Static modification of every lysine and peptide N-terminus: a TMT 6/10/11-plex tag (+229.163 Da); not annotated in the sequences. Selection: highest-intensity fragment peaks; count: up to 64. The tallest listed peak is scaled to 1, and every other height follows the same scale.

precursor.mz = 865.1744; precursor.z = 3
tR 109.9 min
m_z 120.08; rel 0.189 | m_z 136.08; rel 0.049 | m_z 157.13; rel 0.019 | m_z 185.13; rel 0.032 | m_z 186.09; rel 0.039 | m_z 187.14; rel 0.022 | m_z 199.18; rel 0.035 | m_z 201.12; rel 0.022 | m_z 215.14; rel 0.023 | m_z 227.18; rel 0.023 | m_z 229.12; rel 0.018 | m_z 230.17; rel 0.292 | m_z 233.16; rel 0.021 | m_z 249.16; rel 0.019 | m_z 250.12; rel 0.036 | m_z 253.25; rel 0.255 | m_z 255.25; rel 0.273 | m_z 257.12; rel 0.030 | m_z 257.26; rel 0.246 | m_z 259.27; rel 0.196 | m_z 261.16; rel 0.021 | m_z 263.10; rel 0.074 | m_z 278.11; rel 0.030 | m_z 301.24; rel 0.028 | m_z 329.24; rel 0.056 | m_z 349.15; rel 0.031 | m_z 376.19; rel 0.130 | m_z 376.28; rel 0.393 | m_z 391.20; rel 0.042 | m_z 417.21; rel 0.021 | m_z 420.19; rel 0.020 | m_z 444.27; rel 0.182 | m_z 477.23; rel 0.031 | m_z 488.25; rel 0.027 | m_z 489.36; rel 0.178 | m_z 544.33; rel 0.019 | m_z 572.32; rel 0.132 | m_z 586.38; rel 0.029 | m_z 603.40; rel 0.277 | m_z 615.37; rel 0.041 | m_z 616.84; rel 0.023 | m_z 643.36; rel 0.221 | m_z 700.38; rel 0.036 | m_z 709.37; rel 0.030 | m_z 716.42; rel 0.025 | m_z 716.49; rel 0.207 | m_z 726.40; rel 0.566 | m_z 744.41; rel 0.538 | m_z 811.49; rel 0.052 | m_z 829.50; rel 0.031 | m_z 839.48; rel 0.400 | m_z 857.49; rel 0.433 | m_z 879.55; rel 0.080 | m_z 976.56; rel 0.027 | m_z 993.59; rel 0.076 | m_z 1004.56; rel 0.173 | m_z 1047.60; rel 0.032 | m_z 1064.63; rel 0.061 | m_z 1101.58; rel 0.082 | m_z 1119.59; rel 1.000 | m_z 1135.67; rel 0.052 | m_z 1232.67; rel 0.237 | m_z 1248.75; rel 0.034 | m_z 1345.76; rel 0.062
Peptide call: VDQATLFDLILAANYLNIK [firm]
Calculated monoisotopic mass: 2592.4933 Da
Explained intensity: 85%
Bonds covered: 18 of 18
Organism: Pisum sativum
Measured neutral mass: 2592.501 Da
Residues whose order the peaks leave open: none
Marked peaks: 376.28 = y1 | 489.36 = y2 | 603.40 = y3 | 716.49 = y4 | 879.55 = y5 | 993.59 = y6 | 1064.63 = y7 | 1135.67 = y8 | 1248.75 = y9 | 329.24 = b1 | 444.27 = b2 | 572.32 = b3 | 643.36 = b4 | 744.41 = b5 | 857.49 = b6 | 1004.56 = b7 | 1119.59 = b8 | 1232.67 = b9 | 1345.76 = b10 | 586.38 = y3-NH3 | 976.56 = y6-NH3 | 1047.60 = y7-NH3 | 726.40 = b5-H2O | 839.48 = b6-H2O | 1101.58 = b8-H2O | 301.24 = a1 | 544.33 = a3 | 615.37 = a4 | 716.42 = a5 | 829.50 = a6 | 157.13 = int LA-CO | 185.13 = int LA | 186.09 = int AN | 187.14 = int TL-CO | 199.18 = int LI-CO | 201.12 = int DL-CO | 215.14 = int TL | 227.18 = int LI | 229.12 = int DL | 233.16 = int LF-CO | 250.12 = int NY-CO | 257.12 = int AAN | 261.16 = int LF | 263.10 = int FD | 278.11 = int NY | 349.15 = int ANY | 376.19 = int LFD | 391.20 = int NYL | 420.19 = int AANY | 477.23 = int TLFD | 120.08 = immonium F | 136.08 = immonium Y | 230.17 = whole tag

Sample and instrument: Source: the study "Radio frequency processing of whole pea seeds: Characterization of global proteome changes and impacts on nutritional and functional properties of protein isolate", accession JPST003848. Biological source: Lathyrus oleraceus subsp. oleraceus. For digestion, trypsin was used. Data were collected on Q Exactive.